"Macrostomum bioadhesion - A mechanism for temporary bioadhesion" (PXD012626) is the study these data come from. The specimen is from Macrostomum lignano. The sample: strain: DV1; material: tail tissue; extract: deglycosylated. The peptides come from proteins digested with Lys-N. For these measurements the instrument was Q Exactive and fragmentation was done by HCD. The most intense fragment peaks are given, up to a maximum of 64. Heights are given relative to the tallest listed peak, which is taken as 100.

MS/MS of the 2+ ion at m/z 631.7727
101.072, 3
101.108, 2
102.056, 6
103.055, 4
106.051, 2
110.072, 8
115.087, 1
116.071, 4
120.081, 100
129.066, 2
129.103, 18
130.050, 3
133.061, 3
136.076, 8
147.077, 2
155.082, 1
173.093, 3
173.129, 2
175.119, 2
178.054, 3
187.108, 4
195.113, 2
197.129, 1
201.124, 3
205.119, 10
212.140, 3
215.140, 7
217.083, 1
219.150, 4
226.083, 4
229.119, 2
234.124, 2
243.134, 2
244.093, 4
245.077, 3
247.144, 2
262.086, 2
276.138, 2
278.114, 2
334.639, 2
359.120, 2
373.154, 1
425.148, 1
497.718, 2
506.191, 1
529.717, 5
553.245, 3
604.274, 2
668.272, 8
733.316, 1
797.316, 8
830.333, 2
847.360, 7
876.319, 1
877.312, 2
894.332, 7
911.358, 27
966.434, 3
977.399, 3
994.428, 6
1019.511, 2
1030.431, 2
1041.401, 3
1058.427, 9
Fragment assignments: y1 106.051 | y2 205.119 | b2 276.138 | b4 553.245 | b5 668.272 | b5(2+) 334.639 | b6 797.316 | b7 911.358 | b8 1058.427 | b8(2+) 529.717 | y2-H2O 187.108 | b2-CH4SO 212.140 | b3-NH3 373.154 | b5-CH4SO 604.274 | b6-CH4SO 733.316 | b7-CH4SO 847.360 | b7-NH3 894.332 | b8-CH4SO 994.428 | b8-NH3 1041.401 | a1 101.108 | a8 1030.431 | int DE-CO 217.083 | int FV-CO 219.150 | int EN-H2O 226.083 | int EN 244.093 | int DE 245.077 | int FV 247.144 | int M[Oxidation]N 262.086 | int NY 278.114 | int DEN 359.120 | int M[Oxidation]NY 425.148 | int DENF 506.191 | E immonium 102.056 | F immonium 120.081 | Y immonium 136.076
Interpretation: KM[Oxidation]NYDENFVS
Confidence: 99%
Error: +1.9 ppm | Intensity explained: 74% | Backbone bonds with an ion: 7 of 9 | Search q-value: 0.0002 | Protein's organism: Macrostomum lignano | Measured neutral mass: 1261.531 Da | Residues whose order the peaks leave open: K1-M2, N3-Y4